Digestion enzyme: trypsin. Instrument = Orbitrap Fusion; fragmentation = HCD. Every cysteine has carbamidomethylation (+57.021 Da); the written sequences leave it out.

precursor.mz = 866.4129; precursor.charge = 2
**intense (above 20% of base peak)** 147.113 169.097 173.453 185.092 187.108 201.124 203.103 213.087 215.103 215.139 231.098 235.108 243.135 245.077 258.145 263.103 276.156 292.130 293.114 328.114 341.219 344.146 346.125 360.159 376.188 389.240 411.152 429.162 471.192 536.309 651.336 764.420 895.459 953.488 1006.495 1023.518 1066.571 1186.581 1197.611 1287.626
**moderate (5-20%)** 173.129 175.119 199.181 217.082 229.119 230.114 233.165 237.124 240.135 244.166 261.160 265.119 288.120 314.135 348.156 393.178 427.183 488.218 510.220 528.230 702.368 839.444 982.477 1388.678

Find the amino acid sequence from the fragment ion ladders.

Precursor record: m/z 866.4129 | charge 2+ | neutral mass 1730.811 Da.

y ladder (C-terminus first), start = water + proton (19.018):
y1 147.113: +128.095 = K
y2 276.156: +129.043 = E
y3 389.240: +113.084 = L/I
y4 536.309: +147.069 = F
y5 651.336: +115.027 = D
y6 764.420: +113.084 = L/I
y7 895.459: +131.039 = M
y8 1023.518: +128.059 = Q
y9 1186.581: +163.063 = Y
y10 1287.626: +101.045 = T
y11 1388.678: +101.052 = T
The last y ion falls 343.14 short of MH+, which corresponds to an unresolved gap

The b series is read from the N-terminus and starts from a proton (1.007):
b2 215.103: +214.096 = possibly D + V
b3 344.146: +129.043 = E

The steps fix <gap 214.096>ETTYQMLDFLEK, where a mass stands for residues that they leave open. L is written for L/I.

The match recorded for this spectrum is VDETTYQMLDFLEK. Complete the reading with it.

VD weighs 214.095, for the gap of 214.096.
Calculated mass 1730.807 Da; observed 1730.811 Da.

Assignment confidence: 0.99
Peak labels: 147.113 (y1); 185.092 (int(TT-H2O)); 187.108 (a2); 201.124 (int(LD-CO)); 203.103 (int(TT)); 213.087 (int(ET-H2O)); 215.103 (b2); 215.139 (int(LE-CO)); 217.082 (int(DE-CO)); 229.119 (int(LD)); 231.098 (int(ET)); 233.165 (int(FL-CO)); 235.108 (int(DF-CO)); 237.124 (int(TY-CO)); 243.135 (int(LE)); 245.077 (int(DE)); 258.145 (y2-H2O); 261.160 (int(FL)); 263.103 (int(DF)); 265.119 (int(TY)); 276.156 (y2); 292.130 (int(YQ)); 328.114 (int(DET-H2O)); 344.146 (b3); 346.125 (int(DET)); 360.159 (int(MLD)); 376.188 (int(LDF)); 389.240 (y3); 393.178 (int(TYQ)); 427.183 (b4-H2O); 488.218 (int(QMLD)); 528.230 (b5-H2O); 536.309 (y4); 651.336 (y5); 764.420 (y6); 895.459 (y7); 1006.495 (y8-NH3); 1023.518 (y8); 1186.581 (y9); 1287.626 (y10); 1388.678 (y11)